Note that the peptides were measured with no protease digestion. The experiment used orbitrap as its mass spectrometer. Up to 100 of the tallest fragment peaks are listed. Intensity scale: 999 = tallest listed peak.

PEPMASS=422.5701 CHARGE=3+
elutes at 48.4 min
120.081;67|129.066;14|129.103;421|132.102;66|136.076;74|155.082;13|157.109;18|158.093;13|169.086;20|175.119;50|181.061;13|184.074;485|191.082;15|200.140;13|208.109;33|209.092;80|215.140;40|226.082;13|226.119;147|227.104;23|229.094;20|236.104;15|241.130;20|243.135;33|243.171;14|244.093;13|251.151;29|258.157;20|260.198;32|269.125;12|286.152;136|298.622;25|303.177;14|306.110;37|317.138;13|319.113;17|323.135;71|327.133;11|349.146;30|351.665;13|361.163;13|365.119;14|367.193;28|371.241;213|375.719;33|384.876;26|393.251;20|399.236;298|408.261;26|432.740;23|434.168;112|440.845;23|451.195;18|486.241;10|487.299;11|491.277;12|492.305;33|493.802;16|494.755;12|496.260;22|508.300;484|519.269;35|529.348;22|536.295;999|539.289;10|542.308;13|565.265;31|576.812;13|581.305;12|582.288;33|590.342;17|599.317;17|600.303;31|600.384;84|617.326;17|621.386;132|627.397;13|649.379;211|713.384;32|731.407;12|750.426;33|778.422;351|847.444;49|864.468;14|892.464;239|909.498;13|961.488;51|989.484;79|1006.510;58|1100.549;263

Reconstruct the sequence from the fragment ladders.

The precursor appears at m/z 422.5701 with charge 3+; its neutral mass is 1264.688 Da.

y series, read from the C-terminus, starting from water plus a proton (19.018):
y1 132.102: +113.084 = L/I
y2 260.198: +128.096 = K
y 617.326: +357.128 = a gap, left open
Delta (MH+ - last y): 648.37 = a gap, left open

From the N-terminus, the b series, with one proton (1.007) as its origin:
b2 286.152: +285.145 = possibly E + R, or V + W
b3 399.236: +113.084 = L/I
b4 536.295: +137.059 = H
b5 649.379: +113.084 = L/I
b6 778.422: +129.043 = E
b7 892.464: +114.042 = N
b8 1006.510: +114.046 = N
Interval from the last b ion to the full peptide (MH+ less H2O): 241.18 = possibly K + L/I

Sequence with mass gaps: [gap 285.145]LHLENNKL. Read L as L or I.

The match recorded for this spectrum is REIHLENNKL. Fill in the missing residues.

The gap of 285.145 is RE, calculated 285.144.
Calculated mass 1264.689 Da; observed 1264.688 Da.

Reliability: firm, 99%
Labelled peaks: 132.102 = y1, 215.140 = int(EI-CO), 226.082 = int(EN-H2O), 229.094 = int(NN), 243.135 = int(EI), 243.171 = y2-NH3, 244.093 = int(EN), 251.151 = int(IH), 258.157 = a2, 260.198 = y2, 269.125 = b2-NH3, 286.152 = b2, 371.241 = a3, 399.236 = b3, 494.755 = b8-H2O++, 508.300 = a4, 519.269 = b4-NH3, 536.295 = b4, 599.317 = y5-H2O, 600.303 = y5-NH3, 617.326 = y5, 621.386 = a5, 649.379 = b5, 713.384 = y6-NH3, 750.426 = a6, 778.422 = b6, 864.468 = a7, 892.464 = b7, 989.484 = b8-NH3, 1006.510 = b8